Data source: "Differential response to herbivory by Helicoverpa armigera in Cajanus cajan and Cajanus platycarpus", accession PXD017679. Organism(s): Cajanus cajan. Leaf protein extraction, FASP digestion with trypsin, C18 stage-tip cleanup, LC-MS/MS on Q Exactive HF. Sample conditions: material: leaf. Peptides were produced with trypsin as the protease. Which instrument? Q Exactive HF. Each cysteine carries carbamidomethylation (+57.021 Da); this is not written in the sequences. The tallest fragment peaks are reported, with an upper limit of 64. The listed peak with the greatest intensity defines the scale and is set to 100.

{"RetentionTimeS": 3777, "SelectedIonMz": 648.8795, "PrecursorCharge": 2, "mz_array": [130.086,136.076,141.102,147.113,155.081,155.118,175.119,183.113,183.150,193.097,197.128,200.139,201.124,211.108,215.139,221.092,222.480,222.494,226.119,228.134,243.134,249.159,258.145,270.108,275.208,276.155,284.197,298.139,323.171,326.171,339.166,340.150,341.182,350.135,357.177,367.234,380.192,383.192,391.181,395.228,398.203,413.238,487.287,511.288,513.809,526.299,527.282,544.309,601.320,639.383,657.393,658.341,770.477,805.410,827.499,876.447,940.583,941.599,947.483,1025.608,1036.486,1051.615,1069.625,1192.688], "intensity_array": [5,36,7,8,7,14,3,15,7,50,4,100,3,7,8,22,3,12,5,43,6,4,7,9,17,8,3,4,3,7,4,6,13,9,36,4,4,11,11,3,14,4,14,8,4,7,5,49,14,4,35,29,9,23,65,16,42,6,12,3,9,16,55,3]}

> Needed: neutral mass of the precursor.
Mass (neutral) 1295.744 Da, computed as (m/z − 1.00728) × 2.

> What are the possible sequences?
NIEIGIIGPDKK [99%]

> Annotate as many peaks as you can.
130.09 (y1-17); 147.11 (y1); 155.08 (int GP); 200.14 (a2); 211.11 (b2-17); 215.14 (int IE-28); 228.13 (b2); 243.13 (int IE); 270.11 (int GPD); 275.21 (y2); 284.20 (int IGI); 339.17 (b3-18); 340.15 (b3-17); 341.18 (int PDK); 357.18 (b3); 383.19 (int IGPD); 398.20 (int GPDK); 413.24 (int IEIG); 487.29 (y4); 526.30 (y5-18); 527.28 (b5); 544.31 (y5); 639.38 (y6-18); 657.39 (y6); 770.48 (y7); 827.50 (y8); 940.58 (y9); 1051.62 (y10-18); 1069.63 (y10)
Probable co-eluting peptide: GYEAAFGPIDEK (2+), giving 221.09 (b2); 276.16 (y2); 350.14 (b3); 391.18 (y3); 601.32 (y5); 658.34 (y6); 805.41 (y7); 876.45 (y8); 947.48 (y9)